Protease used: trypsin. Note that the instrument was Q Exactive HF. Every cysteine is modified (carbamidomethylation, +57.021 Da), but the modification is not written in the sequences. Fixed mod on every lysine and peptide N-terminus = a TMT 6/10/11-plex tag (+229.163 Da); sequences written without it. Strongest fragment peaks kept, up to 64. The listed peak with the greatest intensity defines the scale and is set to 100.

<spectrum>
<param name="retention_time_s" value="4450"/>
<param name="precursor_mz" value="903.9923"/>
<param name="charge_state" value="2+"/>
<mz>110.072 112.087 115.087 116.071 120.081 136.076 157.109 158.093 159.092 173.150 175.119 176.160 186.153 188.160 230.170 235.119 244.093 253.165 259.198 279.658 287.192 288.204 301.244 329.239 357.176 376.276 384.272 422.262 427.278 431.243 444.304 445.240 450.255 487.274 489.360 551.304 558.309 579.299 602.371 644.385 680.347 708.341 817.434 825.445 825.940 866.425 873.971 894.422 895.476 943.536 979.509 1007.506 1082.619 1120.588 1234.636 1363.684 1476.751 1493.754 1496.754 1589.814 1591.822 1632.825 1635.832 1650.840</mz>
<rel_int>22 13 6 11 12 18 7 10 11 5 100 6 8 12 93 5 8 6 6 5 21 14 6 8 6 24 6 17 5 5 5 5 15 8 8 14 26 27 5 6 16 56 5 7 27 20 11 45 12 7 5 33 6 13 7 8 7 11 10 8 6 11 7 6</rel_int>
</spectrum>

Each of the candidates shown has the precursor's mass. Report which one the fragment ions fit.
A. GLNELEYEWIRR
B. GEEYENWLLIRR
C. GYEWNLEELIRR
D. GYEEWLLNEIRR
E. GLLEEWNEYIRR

Candidate D: GYEEWLLNEIRR.

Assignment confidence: 99%
Peak identities:
- imm(R-NH3), 112.087
- imm(Y), 136.076
- y1-H2O, 157.109
- y1-NH3, 158.093
- imm(W), 159.092
- y1, 175.119
- cleaved tag, 230.170
- internal-NE, 244.093
- a1, 259.198
- b1, 287.192
- internal-LNE, 357.176
- a2, 422.262
- y3-NH3, 427.278
- y3, 444.304
- b2, 450.255
- a3, 551.304
- b3, 579.299
- a4, 680.347
- b4, 708.341
- a5, 866.425
- b5, 894.422
- p-NH3²⁺, 895.476
- a6, 979.509
- b6, 1007.506
- y8-NH3, 1082.619
- b7, 1120.588
- b8, 1234.636
- b9, 1363.684
- b10, 1476.751